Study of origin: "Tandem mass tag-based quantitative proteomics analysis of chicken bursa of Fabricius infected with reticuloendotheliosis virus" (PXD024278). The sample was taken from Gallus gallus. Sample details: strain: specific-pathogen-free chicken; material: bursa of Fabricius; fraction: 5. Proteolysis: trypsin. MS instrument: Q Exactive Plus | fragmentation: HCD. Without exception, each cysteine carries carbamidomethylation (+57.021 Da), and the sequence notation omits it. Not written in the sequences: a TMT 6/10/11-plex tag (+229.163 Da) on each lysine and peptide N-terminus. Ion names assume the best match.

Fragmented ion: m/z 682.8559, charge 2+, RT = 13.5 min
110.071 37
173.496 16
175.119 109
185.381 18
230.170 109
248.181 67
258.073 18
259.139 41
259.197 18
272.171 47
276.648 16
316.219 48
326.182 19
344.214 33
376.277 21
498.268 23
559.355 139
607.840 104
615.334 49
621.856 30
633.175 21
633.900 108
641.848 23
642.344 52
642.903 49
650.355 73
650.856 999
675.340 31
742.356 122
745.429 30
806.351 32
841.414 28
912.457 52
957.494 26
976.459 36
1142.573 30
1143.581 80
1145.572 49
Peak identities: y(1) +R 175.119, y(5) 559.355, b(1) +N 344.214, b(5) 806.351, b(7) +VA 976.459, y(2)-NH3 259.139, y(9)-CH4SO 957.494, b(5)-CH4SO 742.356, b(7)-CH4SO 912.457, a(1) 316.219, precursor-CH4SO++ 650.856, intact tag 230.170
Candidate: NM(+15.99)EADVAITR
Match confidence: high, 99%
Other candidates: n/a
Precursor error: +0.3 ppm
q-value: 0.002
From protein: 2-oxoglutarate dehydrogenase complex component E1 (OGDH, A0A8V0Z707)
Position in protein: 932-941
Protein's organism: Gallus gallus
Order not shown by the fragments: M2-D5, V6-A7, I8-T9